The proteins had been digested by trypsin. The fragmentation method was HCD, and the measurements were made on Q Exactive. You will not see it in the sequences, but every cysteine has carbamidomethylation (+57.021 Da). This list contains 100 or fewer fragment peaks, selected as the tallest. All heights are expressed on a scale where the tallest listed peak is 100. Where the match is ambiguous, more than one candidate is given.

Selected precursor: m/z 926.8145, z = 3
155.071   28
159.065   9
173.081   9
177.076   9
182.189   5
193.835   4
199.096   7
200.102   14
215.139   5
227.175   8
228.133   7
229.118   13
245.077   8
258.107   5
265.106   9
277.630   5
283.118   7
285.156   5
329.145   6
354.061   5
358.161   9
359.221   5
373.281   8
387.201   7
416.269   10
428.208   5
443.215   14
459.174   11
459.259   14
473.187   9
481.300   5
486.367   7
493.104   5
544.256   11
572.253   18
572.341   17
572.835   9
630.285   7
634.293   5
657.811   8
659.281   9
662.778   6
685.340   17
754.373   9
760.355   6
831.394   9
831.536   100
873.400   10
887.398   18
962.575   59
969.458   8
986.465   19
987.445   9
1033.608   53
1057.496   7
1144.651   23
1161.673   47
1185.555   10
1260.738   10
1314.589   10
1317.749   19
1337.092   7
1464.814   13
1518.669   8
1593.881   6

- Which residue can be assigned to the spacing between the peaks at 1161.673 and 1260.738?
  The residue matching the gap of 99.065 is valine (V), residue mass 99.068.

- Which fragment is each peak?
  373.28 [y3 +LLK] | 486.37 [y4 +L] | 831.54 [y7 +PTF] | 416.27 [y7++] | 962.58 [y8 +M] | 1033.61 [y9 +A] | 1161.67 [y10 +Q] | 1260.74 [y11 +V] | 1317.75 [y12 +G] | 1464.81 [y13 +F] | 1593.88 [y14 +E] | 229.12 [b2 +ID] | 443.22 [b4 +VD] | 572.25 [b5 +E] | 685.34 [b6 +L] | 887.40 [b8 +SD] | 986.47 [b9 +V] | 1057.50 [b10 +A] | 1185.56 [b11 +Q] | 1314.59 [b12 +E] | 1518.67 [b14 +FG] | 1144.65 [y10-NH3] | 572.34 [y10-H2O++] | 572.84 [y10-NH3++] | 754.37 [b7-H2O] | 200.10 [int AQ] | 227.18 [int LL] | 228.13 [int VQ] | 245.08 [int DE] | 258.11 [int QE] | 285.16 [int GVQ] | 329.15 [int AQE] | 358.16 [int DEL] | 459.17 [int DVDE] | 459.26 [int PTFL]

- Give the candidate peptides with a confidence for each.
  1. IDVDELSDVAQEFGVQAMPTFLLLK	very high

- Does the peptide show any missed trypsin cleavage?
  Missed cleavages: none.

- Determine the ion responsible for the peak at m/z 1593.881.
  The signal at m/z 1593.881 is annotated y14: the last 14 residues (EFGVQAMPTFLLLK), charge 1+.

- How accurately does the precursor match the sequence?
  Theory gives m/z 926.8139; the error is then +0.7 ppm.